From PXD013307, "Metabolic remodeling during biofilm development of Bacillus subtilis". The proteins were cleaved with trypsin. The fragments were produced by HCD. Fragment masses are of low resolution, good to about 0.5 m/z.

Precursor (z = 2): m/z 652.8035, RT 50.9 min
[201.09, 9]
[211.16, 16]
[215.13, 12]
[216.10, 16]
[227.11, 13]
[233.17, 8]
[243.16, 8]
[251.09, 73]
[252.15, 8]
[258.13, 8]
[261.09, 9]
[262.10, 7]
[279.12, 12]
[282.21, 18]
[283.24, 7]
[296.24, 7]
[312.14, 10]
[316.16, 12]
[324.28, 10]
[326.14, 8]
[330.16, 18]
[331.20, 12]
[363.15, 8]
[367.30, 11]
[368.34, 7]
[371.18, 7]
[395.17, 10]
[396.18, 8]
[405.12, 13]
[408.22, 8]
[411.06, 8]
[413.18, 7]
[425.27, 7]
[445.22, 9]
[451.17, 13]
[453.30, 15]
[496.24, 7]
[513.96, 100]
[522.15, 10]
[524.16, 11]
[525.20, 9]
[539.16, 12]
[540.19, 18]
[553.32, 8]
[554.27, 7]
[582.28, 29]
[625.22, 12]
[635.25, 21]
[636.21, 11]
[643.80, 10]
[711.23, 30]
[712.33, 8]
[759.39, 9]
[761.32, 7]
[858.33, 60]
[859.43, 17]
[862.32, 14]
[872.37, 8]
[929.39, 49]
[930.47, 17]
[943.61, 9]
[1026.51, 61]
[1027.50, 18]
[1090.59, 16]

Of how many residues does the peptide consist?
10 residues long.

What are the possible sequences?
DYPAFEMYLR, probability 0.99

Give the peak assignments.
513.96 y8++ | 251.09 a2 | 1026.51 y8 | 858.33 y6 | 929.39 y7 | 711.23 y5 | 582.28 y4 | 1027.50 y8 isotope | 930.47 y7 isotope | 859.43 y6 isotope | 451.17 y3 | 279.12 b2 | 643.80 p-H2O++ | 261.09 b2-H2O | 712.33 y5 isotope